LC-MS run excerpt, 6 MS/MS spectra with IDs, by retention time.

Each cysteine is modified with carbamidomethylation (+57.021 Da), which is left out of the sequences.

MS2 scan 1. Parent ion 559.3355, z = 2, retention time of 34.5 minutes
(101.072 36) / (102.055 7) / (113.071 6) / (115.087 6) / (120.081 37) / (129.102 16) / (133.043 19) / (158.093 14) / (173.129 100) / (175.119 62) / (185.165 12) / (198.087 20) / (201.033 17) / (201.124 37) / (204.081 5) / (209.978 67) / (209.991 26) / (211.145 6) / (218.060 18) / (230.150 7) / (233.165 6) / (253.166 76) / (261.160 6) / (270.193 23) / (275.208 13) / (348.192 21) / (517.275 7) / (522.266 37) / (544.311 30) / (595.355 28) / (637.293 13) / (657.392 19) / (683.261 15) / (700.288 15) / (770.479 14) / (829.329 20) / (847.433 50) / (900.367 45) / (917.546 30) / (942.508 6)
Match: TVFLIGPDKK
Certainty: near certain
Other contenders: -
Modifications: none; Formula: C53H88N12O14; Intensity explained: 32%; Bond coverage: 5 of 9
Identified fragments:
275.208 y2
544.311 y5
657.392 y6
770.479 y7
917.546 y8
201.124 b2
348.192 b3
129.102 y1-H2O
173.129 a2
120.081 immonium F

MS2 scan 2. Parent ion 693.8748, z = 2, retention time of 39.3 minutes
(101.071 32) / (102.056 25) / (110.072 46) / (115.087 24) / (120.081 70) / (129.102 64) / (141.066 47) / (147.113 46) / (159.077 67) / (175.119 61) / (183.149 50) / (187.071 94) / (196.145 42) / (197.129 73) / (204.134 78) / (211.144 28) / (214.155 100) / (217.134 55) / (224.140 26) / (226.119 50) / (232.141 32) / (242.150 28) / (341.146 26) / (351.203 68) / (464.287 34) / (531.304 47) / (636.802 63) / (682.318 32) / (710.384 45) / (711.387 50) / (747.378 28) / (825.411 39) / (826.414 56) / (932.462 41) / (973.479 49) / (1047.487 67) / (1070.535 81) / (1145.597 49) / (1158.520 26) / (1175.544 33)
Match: QLTGDSAHLLFGK
Certainty: very likely
Other contenders: -
Modifications: none; Formula: C62H99N17O19; Intensity explained: 33%; Bond coverage: 5 of 12
Identified fragments:
147.113 y1
204.134 y2
351.203 y3
464.287 y4
1145.597 y11
242.150 b2
129.102 y1-H2O
224.140 b2-H2O
101.071 a1
214.155 a2
110.072 immonium H
120.081 immonium F

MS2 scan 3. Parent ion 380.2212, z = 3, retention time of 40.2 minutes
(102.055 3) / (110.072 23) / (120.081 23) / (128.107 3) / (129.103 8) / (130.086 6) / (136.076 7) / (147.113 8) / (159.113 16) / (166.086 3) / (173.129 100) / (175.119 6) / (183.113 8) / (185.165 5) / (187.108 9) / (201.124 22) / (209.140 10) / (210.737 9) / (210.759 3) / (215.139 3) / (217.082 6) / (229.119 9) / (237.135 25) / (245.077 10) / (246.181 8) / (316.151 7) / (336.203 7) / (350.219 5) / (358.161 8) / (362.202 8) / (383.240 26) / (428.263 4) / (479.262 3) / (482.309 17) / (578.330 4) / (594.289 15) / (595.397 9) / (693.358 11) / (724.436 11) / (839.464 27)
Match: VSLDEIVHVK
Certainty: near certain
Other contenders: -
Modifications: none; Formula: C51H87N13O16; Intensity explained: 41%; Bond coverage: 8 of 9
Identified fragments:
147.113 y1
246.181 y2
383.240 y3
482.309 y4
595.397 y5
724.436 y6
839.464 y7
187.108 b2
129.103 y1-H2O
130.086 y1-NH3
159.113 a2
316.151 int. SLD
336.203 int. VHV
350.219 int. IVH
358.161 int. LDE
479.262 int. EIVH
102.055 immonium E
110.072 immonium H

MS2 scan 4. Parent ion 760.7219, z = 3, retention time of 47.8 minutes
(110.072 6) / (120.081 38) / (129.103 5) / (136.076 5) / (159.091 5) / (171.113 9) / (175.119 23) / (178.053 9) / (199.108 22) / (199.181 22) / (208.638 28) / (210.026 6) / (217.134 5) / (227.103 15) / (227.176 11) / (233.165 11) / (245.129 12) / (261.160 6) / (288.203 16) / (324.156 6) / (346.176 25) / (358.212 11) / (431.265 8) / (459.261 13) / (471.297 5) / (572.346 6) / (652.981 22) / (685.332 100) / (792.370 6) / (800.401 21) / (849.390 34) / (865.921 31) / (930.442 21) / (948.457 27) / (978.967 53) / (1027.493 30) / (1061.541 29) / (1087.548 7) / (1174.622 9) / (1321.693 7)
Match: LLPPEMGGQNRPMEELLAER
Certainty: very likely
Other contenders: -
Modifications: none; Formula: C97H162N28O31S2; Intensity explained: 48%; Bond coverage: 7 of 19
Identified fragments:
175.119 y1
1087.548 y9
800.401 y14 2+
865.921 y15 2+
930.442 y16 2+
978.967 y17 2+
652.981 y17 3+
1027.493 y18 2+
685.332 y18 3+
227.176 b2
199.181 a2
324.156 int. PPE

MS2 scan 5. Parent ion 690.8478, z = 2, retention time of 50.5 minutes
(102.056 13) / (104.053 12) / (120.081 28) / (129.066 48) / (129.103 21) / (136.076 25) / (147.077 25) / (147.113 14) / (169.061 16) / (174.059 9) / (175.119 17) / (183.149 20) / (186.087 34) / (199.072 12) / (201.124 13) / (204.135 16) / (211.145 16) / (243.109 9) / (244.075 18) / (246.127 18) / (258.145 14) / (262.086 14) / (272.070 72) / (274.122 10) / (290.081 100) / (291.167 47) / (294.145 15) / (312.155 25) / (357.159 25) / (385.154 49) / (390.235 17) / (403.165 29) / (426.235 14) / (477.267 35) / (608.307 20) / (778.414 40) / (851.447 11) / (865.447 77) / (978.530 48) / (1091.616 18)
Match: ECILSGLMSVSGK
Certainty: near certain
Other contenders: -
Modifications: only the fixed ones; Formula: C57H101N15O20S2; Intensity explained: 65%; Bond coverage: 10 of 12
Identified fragments:
147.113 y1
204.135 y2
291.167 y3
390.235 y4
477.267 y5
608.307 y6
778.414 y8
865.447 y9
978.530 y10
1091.616 y11
290.081 b2
403.165 b3
129.103 y1-H2O
272.070 b2-H2O
385.154 b3-H2O
102.056 a1
262.086 a2
201.124 int. LS
246.127 int. CI-CO
258.145 int. LSG
274.122 int. CI
104.053 immonium M

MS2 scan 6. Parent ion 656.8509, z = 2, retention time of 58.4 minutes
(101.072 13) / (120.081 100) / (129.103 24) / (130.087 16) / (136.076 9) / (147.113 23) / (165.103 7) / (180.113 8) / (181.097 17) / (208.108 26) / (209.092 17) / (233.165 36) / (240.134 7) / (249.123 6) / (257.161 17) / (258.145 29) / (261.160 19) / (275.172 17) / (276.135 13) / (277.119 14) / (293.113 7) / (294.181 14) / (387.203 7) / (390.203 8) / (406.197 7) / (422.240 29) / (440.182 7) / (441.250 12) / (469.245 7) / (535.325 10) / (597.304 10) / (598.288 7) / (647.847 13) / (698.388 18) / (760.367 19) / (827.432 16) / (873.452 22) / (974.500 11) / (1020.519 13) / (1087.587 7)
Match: QPLFEYLFQK
Certainty: near certain
Other contenders: -
Modifications: none; Formula: C65H93N13O16; Intensity explained: 89%; Bond coverage: 8 of 9
Identified fragments:
147.113 y1
275.172 y2
422.240 y3
535.325 y4
698.388 y5
827.432 y6
974.500 y7
1087.587 y8
129.103 y1-H2O
130.087 y1-NH3
257.161 y2-H2O
258.145 y2-NH3
208.108 b2-H2O
209.092 b2-NH3
469.245 b4-NH3
597.304 b5-H2O
598.288 b5-NH3
760.367 b6-H2O
873.452 b7-H2O
1020.519 b8-H2O
101.072 a1
647.847 prec-H2O 2+
233.165 int. LF-CO
249.123 int. FE-CO
261.160 int. LF
276.135 int. FQ
277.119 int. FE
293.113 int. EY
390.203 int. LFE
406.197 int. EYL
440.182 int. FEY
120.081 immonium F
136.076 immonium Y

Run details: The biological source of the sample is Macrostomum lignano. Recorded for this sample: strain: DV1; material: tail tissue; extract: deglycosylated. Peptides were produced with trypsin as the protease. Fragmentation by HCD; spectra measured on Q Exactive.